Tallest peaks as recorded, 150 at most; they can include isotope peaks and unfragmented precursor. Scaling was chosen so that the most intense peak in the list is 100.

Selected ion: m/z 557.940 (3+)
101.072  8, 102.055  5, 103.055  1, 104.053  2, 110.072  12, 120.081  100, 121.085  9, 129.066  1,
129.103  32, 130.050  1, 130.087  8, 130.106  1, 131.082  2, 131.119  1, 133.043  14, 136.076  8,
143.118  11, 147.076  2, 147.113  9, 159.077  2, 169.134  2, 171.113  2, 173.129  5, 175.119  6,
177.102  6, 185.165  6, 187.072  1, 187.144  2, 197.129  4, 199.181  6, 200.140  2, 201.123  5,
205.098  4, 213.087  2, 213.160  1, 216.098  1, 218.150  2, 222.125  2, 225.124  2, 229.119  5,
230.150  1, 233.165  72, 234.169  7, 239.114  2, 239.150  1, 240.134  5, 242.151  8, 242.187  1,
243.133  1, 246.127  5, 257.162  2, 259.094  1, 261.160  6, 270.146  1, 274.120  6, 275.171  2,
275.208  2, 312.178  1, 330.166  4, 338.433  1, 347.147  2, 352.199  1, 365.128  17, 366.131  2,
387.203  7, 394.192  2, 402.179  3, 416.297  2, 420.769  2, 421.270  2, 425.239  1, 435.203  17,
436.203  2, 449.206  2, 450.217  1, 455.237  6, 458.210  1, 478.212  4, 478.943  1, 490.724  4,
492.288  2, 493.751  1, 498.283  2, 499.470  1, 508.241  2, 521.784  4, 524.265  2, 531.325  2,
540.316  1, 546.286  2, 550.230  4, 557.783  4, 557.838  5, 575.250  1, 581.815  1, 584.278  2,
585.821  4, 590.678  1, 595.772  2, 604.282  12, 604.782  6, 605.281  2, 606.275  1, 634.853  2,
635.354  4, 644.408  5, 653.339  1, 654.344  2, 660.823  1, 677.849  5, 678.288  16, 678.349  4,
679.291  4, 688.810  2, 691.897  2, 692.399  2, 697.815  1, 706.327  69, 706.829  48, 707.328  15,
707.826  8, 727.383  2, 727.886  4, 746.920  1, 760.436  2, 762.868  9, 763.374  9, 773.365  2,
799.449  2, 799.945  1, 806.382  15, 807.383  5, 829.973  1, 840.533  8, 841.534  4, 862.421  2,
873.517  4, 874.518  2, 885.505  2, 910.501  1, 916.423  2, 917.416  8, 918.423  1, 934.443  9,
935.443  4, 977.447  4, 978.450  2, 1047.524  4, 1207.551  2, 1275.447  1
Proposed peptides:
#1 FIGFC[Carbamidomethyl]IQKGADC[Carbamidomethyl]GAK: secure
Mods: carbamidomethylation on C5 and carbamidomethylation on C12 | Calculated mass: 1670.7909 Da | Intensity explained: 72% | From protein: UDP-N-acetylhexosamine pyrophosphorylase (UAP1, Q16222) | Measured neutral mass: 1670.798 Da
Assigned peaks: 101.072 (imm Q), 120.081 (imm F), 121.085 (imm F M+1), 129.066 (int GA), 129.103 (y1-H2O), 130.087 (y1-NH3), 130.106 (y1-H2O M+1), 133.043 (imm C(cam)), 143.118 (int IG-CO), 147.113 (y1), 159.077 (int AD-CO), 171.113 (int IG), 177.102 (int GF-CO), 187.072 (int AD), 200.140 (y2-H2O), 201.123 (y2-NH3), 205.098 (int GF), 218.150 (y2), 233.165 (a2), 234.169 (a2 M+1), 242.151 (int IQ), 246.127 (int C[Carbamidomethyl]I-CO), 257.162 (y3-H2O), 261.160 (b2), 274.120 (int C[Carbamidomethyl]I), 275.171 (y3), 365.128 (int GFC[Carbamidomethyl]), 366.131 (int GFC[Carbamidomethyl] M+1), 402.179 (int C[Carbamidomethyl]IQ), 435.203 (y4), 436.203 (y4 M+1), 478.212 (int IGFC[Carbamidomethyl]), 524.265 (y10++), 550.230 (y5), 595.772 (y11-NH3++), 604.282 (y11++), 604.782 (y11++ M+1), 605.281 (y11++ M+2), 678.288 (y7), 679.291 (y7 M+1), 697.815 (y13-NH3++), 706.327 (y13++), 706.829 (y13++ M+1), 707.328 (y13++ M+2), 707.826 (y13++ M+3), 762.868 (y14++), 763.374 (y14++ M+1), 806.382 (y8), 807.383 (y8 M+1), 916.423 (y9-H2O), 917.416 (y9-NH3), 918.423 (y9-NH3 M+1), 934.443 (y9), 935.443 (y9 M+1), 1047.524 (y10), 1207.551 (y11)

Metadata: Sample origin: Homo sapiens. Sample conditions: strain: K562; material: cytoplasmic fraction; extract: total protein; method: nanoLC-MS/MS Q Exactive Plus, data-dependent. Protease: trypsin. Fragmentation | HCD.